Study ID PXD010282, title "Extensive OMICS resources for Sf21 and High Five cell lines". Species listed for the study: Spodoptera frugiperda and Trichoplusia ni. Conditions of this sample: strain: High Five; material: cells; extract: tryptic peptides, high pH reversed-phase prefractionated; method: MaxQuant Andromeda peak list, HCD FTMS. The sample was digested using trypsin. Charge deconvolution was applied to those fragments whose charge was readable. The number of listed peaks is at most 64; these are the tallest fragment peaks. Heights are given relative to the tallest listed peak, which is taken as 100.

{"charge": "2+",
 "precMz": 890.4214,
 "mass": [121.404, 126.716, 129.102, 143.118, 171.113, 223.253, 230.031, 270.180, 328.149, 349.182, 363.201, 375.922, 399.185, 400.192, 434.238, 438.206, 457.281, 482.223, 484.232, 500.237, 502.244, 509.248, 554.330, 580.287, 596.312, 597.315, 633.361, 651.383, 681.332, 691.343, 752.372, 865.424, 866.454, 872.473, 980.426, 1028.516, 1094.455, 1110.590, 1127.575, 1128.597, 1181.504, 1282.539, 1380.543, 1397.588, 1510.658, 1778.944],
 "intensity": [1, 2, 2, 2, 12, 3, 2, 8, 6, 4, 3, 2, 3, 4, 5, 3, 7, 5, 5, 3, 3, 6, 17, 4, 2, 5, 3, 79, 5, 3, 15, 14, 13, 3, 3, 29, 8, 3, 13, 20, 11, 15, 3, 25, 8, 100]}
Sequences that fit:
- VAVLDTSNDSSNLDSSR, probability 0.99
Mods: none
Precursor error: -0.0 ppm
Intensity explained: 21%
Labelled peaks: 143.118 -> a2 | 171.113 -> b2 | 270.180 -> b3 | 349.182 -> y3 | 691.343 -> y6 | 980.426 -> y9 | 1094.455 -> y10 | 1181.504 -> y11 | 1282.539 -> y12 | 1380.543 -> y13-NH3 | 1397.588 -> y13 | 1510.658 -> y14